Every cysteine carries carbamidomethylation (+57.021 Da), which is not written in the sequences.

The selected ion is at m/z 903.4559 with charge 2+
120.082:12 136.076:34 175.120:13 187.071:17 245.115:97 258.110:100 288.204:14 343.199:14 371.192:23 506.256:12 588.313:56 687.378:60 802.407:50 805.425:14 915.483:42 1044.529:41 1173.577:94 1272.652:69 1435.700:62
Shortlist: {"ADALYVEEIDVGGGEIR": "99%"}
Mods: none
Chemical formula: C78H124N20O29
Error: +7.2 ppm
Matched intensity: 84%
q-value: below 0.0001
Neutral mass: 1804.897 Da
Annotated peaks: 136.08 = imm. Y | 175.12 = y1 | 187.07 = b2 | 258.11 = b3 | 288.20 = y2 | 343.20 = a4 | 371.19 = b4 | 588.31 = y6 | 687.38 = y7 | 802.41 = y8 | 915.48 = y9 | 1044.53 = y10 | 1173.58 = y11 | 1272.65 = y12 | 1435.70 = y13

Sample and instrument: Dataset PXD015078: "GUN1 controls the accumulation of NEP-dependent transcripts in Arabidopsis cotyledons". Organism of origin: Arabidopsis thaliana. Sample conditions: strain: Col-0; genotype: wild type; material: seedlings (cotyledons); treatment: lincomycin; time: 6 days after sowing; extract: soluble protein fraction. enzyme=trypsin. Spectra from Q Exactive.